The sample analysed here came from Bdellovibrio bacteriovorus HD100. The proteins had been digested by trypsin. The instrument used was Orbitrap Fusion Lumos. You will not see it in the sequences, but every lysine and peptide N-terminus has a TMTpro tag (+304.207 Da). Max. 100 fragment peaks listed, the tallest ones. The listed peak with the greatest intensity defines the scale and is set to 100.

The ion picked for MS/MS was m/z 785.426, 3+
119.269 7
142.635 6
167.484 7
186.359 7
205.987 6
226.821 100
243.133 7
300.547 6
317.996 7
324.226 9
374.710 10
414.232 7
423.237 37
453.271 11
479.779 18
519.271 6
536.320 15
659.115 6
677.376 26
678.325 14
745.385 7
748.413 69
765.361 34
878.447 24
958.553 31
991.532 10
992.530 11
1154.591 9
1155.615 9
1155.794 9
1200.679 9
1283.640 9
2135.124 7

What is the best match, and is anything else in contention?
VSADAPLLEYLISFNQNR
Reliability: secure, 99%

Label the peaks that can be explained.
mz,ion
243.133,LE internal
324.226,PLL internal
453.271,PLLE internal
677.376,b(4)
678.325,y(5)
748.413,b(5)
765.361,y(6)
878.447,y(7)
958.553,b(7)
991.532,y(8)
992.530,y(8) isotope
1154.591,y(9)
1200.679,b(9)
1283.640,y(10)

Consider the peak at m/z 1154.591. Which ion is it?
Peak m/z 1154.591 -> y(9): the last 9 residues (YLISFNQNR), charge 1+.

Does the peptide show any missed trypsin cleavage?
Missed cleavages: none.

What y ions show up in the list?
y5, y6, y7, y8, y9 and y10.